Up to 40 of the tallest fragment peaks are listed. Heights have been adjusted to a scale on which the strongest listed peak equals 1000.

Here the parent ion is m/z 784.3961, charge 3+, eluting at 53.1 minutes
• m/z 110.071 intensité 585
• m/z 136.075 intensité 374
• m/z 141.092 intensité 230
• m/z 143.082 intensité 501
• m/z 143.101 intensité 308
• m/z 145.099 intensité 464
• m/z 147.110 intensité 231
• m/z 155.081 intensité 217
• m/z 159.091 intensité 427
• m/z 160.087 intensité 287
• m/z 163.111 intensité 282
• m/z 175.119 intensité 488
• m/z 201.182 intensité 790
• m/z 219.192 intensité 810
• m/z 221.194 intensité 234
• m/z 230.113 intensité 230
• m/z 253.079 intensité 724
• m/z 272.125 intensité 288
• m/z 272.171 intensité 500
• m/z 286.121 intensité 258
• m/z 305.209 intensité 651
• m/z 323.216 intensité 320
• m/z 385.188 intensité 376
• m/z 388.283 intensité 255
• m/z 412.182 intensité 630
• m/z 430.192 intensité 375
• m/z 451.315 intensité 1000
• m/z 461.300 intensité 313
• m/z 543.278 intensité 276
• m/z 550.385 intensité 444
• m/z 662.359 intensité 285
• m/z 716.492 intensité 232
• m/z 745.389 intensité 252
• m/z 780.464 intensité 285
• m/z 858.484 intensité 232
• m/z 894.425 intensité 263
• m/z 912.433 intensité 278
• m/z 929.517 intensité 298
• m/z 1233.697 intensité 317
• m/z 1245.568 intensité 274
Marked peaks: 175.119: y1; 272.171: y2; 662.359: y5; 912.433: b6; 1245.568: b9; 858.484: y7-CH4SO; 929.517: y8-CH4SO; 894.425: b6-H2O; 136.075: immonium Y
Top hit: [+304.2054]-YDNAGSFGELALM[+15.9949]YNLPR
Reliability: 90%
Chemical formula: C98[13C]7H159N26[15N]O32S; Calculated mass: 2350.1570 Da; Backbone bonds with an ion: 5 of 17; Residues the ladder does not order: Y1-S6, F7-E9, L10-M13, Y14-L16

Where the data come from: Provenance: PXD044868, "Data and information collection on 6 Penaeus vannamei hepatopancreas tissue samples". Origin (species): Penaeus vannamei. Sample conditions: material: hepatopancreas; treatment: white spot syndrome virus infection; time: 12 h post infection. The peptides result from digestion with trypsin. MS/MS acquired on Q Exactive HF.